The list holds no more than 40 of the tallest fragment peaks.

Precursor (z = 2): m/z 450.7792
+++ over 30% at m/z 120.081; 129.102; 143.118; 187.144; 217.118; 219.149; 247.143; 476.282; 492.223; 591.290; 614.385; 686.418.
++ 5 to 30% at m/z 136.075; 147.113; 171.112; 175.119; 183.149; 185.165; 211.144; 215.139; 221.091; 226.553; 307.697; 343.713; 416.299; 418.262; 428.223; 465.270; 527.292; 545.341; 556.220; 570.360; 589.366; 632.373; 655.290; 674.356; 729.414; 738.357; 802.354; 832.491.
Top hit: TLPLTSIR (high)
Molecular formula: C40H73N11O12 | Mass error: -0.2 ppm | Cleavages seen: 4 of 7 | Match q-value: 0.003 | Protein's organism: Fervidobacterium pennivorans | Neutral mass: 899.544 Da | Peptide ends: one end was not made by the enzyme
Peak labels: 175.119: y1, 187.144: a2, 215.139: b2, 343.713: y6(2+), 476.282: y4, 589.366: y5, 686.418: y6

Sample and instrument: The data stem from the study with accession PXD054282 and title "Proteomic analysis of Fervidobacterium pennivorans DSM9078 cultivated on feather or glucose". Species: Fervidobacterium pennivorans DSM 9078. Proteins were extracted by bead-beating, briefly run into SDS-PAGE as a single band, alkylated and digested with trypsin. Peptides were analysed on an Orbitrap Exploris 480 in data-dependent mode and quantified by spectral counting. Experimental condition: strain: DSM 9078; genome: CP003260. Digestion of the proteins employed trypsin. Source instrument: Orbitrap Exploris 480.